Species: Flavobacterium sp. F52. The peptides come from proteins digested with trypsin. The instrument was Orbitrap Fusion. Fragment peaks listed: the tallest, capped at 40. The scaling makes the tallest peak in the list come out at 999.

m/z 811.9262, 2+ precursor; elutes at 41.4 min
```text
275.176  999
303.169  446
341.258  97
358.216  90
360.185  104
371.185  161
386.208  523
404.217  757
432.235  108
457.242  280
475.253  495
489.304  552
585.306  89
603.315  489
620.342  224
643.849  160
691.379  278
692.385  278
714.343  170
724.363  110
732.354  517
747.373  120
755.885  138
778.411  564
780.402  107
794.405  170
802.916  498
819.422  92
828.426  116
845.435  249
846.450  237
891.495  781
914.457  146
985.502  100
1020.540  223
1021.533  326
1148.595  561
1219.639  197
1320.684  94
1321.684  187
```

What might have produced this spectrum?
{"LYTPQELSAMTLQK": 0.98}

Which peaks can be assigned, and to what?
b4-H2O at 457.242, b4 at 475.253, y4 at 489.304, b5-H2O at 585.306, b5 at 603.315, y5 at 620.342, y6 at 691.379, b6-H2O at 714.343, b6 at 732.354, y7 at 778.411, parent-H2O 2+ at 802.916, b7 at 845.435, y8 at 891.495, b8-H2O at 914.457, b9-H2O at 985.502, y9 at 1020.540, y10 at 1148.595

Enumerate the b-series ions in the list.
b4, b5, b6 and b7.

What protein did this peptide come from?
Chaperone protein DnaK (dnaK, A0A246GB29, Flavobacterium columnare), residues 107 to 120 (other genes whose proteins hold it: 1).

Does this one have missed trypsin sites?
No.

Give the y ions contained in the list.
y4, y5, y6, y7, y8, y9 and y10.